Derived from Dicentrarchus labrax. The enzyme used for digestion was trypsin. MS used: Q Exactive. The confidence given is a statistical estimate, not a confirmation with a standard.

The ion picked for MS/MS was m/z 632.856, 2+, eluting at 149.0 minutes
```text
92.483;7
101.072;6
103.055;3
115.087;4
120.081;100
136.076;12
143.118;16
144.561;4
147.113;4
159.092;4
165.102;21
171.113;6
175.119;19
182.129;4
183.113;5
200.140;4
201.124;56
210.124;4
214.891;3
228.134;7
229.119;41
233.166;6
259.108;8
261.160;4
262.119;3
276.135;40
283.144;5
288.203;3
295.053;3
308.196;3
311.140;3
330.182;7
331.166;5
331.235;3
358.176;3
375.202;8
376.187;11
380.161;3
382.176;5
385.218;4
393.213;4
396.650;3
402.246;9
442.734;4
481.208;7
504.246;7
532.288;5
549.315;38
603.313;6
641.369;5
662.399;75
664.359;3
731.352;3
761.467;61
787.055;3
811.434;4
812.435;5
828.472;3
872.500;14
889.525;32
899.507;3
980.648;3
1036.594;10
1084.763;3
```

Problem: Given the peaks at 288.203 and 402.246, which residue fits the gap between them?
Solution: Spacing 114.043 -> asparagine (N), residue mass 114.043.

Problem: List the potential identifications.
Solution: DLFQVIFNIR (0.99)

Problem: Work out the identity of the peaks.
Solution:
immonium Q	101.072
immonium F	120.081
y1	175.119
QV-CO internal	200.140
a2	201.124
QV internal	228.134
b2	229.119
LF-CO internal	233.166
LF internal	261.160
FN internal	262.119
FQ internal	276.135
y2	288.203
b3-H2O	358.176
FQV internal	375.202
b3	376.187
y3-NH3	385.218
y3	402.246
b4	504.246
y4-NH3	532.288
y4	549.315
b5	603.313
y5	662.399
y6	761.467
y7-NH3	872.500
y7	889.525
y8	1036.594

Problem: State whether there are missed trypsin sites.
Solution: No, none.